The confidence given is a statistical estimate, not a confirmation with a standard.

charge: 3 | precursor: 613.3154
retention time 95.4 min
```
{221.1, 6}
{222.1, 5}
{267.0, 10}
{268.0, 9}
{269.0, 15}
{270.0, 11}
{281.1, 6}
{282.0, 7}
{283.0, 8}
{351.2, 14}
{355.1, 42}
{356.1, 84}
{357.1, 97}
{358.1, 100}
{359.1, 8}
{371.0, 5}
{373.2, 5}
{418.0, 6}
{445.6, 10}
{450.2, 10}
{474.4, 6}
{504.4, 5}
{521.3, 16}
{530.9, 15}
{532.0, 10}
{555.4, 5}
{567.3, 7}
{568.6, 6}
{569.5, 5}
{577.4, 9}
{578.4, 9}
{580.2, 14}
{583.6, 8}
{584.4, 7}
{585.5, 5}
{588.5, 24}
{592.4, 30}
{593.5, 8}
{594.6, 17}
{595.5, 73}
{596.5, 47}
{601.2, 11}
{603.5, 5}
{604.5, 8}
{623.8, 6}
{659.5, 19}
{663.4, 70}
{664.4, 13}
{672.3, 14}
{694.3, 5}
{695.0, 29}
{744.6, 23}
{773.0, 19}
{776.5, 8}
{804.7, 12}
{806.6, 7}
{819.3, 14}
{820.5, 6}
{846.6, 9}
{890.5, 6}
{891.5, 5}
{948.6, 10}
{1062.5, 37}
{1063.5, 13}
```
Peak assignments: 351.2 is y3, 450.2 is y4, 474.4 is b9²⁺, 504.4 is y5-NH3, 521.3 is y5, 588.5 is b11²⁺, 592.4 is y6, 593.5 is y6+i, 601.2 is b5, 623.8 is b12²⁺, 659.5 is b13²⁺, 663.4 is y7, 664.4 is y7+i, 672.3 is b6, 695.0 is b14²⁺, 744.6 is b15²⁺, 773.0 is b16²⁺, 776.5 is y8, 804.7 is y16²⁺, 819.3 is b7, 820.5 is b7+i, 846.6 is b17²⁺, 890.5 is b8, 948.6 is y10, 1062.5 is b10, 1063.5 is b10+i
Best candidate: TEIQEAFAGDIAAAVGFK, probability 0.99
Calculated mass: 1836.9258 Da
Error: -0.8 ppm
Intensity explained: 38%
Cleavages seen: 14 of 17
Protein match: Elongation factor G (fusA, A0A1M5ZRX4)

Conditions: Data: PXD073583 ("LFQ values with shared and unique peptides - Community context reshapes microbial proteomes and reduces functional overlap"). Recorded for this sample: medium: YCFA medium. enzyme=trypsin. Precursor fragmentation: CID. Fragment tolerance: 0.5 m/z.